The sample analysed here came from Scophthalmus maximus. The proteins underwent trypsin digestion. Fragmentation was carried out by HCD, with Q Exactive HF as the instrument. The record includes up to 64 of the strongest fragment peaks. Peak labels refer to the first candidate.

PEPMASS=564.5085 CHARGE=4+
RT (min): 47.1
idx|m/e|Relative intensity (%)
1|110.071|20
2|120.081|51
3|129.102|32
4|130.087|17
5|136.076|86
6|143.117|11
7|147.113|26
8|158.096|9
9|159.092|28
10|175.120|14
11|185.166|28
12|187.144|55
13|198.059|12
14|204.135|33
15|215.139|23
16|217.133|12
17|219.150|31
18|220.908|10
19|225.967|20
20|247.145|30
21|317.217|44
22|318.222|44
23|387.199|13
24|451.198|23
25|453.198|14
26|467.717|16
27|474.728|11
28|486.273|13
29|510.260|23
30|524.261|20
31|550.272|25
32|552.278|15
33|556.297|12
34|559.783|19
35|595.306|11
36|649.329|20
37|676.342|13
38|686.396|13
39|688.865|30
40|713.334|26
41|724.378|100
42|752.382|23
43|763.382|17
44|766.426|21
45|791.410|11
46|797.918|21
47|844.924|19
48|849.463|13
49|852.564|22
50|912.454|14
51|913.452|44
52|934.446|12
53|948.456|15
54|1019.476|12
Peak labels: {"y(1)+": 175.120, "y(3)+": 451.198, "y(4)+": 550.272, "y(5)+": 713.334, "b(9)++": 467.717, "b(10)++": 524.261, "b(11)++": 559.783, "y(1)-NH3+": 158.096, "y(3)-CH4SO+": 387.199, "y(4)-CH4SO+": 486.273, "y(5)-CH4SO+": 649.329, "y(6)-CH4SO+": 763.382, "immonium H": 110.071, "immonium Y": 136.076}
Likeliest peptide: VPDDHAIADLAM(+15.99)YNYVEM(+15.99)R - 0.90
PTMs: oxidation on M12 and oxidation on M18; Theoretical neutral mass: 2254.0035 Da; Mass error: +0.6 ppm; Bond coverage: 7 of 18